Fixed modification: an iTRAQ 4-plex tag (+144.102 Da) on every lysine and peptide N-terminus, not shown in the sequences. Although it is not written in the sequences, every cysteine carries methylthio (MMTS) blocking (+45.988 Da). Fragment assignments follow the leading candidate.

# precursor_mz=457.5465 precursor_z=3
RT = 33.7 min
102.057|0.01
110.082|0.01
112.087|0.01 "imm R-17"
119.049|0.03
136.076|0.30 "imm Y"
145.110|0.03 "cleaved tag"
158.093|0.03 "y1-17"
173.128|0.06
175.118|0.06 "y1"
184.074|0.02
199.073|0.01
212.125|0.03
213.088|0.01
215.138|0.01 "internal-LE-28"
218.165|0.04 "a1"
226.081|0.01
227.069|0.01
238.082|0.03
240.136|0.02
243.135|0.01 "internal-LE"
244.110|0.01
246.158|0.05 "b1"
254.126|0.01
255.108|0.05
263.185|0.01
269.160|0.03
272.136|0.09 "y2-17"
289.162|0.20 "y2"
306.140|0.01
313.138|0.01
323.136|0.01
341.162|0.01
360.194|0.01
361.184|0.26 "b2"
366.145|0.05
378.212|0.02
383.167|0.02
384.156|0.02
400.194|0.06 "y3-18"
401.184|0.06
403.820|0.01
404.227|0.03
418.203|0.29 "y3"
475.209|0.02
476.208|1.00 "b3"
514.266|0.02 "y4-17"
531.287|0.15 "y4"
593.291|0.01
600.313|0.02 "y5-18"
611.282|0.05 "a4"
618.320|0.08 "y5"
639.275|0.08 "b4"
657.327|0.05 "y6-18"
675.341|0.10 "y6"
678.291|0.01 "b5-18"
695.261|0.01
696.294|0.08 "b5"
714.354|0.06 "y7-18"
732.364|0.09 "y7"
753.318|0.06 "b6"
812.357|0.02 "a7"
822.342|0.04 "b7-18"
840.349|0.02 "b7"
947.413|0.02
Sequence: TDDYGGSLENR - 99%
Modified residues: only the fixed ones
Molecular formula: C53[13C]3H87N16[15N]O23
Theoretical neutral mass: 1369.6232 Da
Neutral mass: 1369.618 Da
Order not shown by the fragments: none

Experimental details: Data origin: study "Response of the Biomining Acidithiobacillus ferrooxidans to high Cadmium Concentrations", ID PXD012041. Source species: Acidithiobacillus ferrooxidans ATCC 53993. Experimental condition: strain: ATCC 53993; material: cells; itraq mix: control (114), adapted to 100 mM CdSO4 (115), 60 min shock in 75 mM CdSO4 (116). Enzyme: trypsin. The experiment used TripleTOF 5600 as its mass spectrometer.